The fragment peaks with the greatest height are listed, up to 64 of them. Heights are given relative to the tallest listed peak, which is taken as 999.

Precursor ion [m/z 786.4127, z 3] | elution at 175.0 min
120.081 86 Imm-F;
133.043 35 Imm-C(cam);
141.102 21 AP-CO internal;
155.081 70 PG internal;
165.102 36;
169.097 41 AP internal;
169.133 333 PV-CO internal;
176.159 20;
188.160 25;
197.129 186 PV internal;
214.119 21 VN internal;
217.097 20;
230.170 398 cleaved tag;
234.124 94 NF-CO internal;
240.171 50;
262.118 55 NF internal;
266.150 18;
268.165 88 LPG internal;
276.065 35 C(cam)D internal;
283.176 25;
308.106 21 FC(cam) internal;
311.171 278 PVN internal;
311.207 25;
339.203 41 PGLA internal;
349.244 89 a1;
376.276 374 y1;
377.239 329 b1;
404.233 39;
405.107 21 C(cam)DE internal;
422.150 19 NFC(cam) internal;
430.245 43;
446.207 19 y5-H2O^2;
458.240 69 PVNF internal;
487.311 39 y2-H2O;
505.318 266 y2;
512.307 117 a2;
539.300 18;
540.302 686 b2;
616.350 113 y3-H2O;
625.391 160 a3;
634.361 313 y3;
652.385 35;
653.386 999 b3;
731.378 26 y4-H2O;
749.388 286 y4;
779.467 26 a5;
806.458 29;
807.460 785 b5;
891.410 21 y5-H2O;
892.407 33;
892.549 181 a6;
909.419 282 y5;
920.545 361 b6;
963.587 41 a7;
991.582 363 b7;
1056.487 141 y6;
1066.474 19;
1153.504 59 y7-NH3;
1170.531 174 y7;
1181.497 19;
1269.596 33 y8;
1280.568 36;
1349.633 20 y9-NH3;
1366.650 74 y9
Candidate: (tmt)-FYLPGLAPVNFC(cam)DEEK(tmt)
Confidence in the match: 0.99
Mods: a TMT 6/10/11-plex tag on the N-terminus, carbamidomethylation on C12 and a TMT 6/10/11-plex tag on K16 | Molecular formula: C104[13C]8H167N21[15N]2O30S | Calculated monoisotopic mass: 2356.2179 Da | Precursor mass error: -0.7 ppm | Bonds covered: 14 of 15 | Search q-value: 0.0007 | Taxon: Homo sapiens | Peptide ends: one end was not made by the enzyme | Stretches of unproven order: P4-G5

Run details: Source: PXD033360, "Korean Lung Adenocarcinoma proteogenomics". Organism: Homo sapiens. Sample conditions: material: lung tissue; clinical group: never-smoker lung adenocarcinoma without EGFR or ALK alteration; extract: tryptic peptides, high-pH reversed-phase fraction, global proteome; fraction: 19. The peptides result from digestion with trypsin. Peptides were fragmented with HCD and the spectra were recorded on Q Exactive.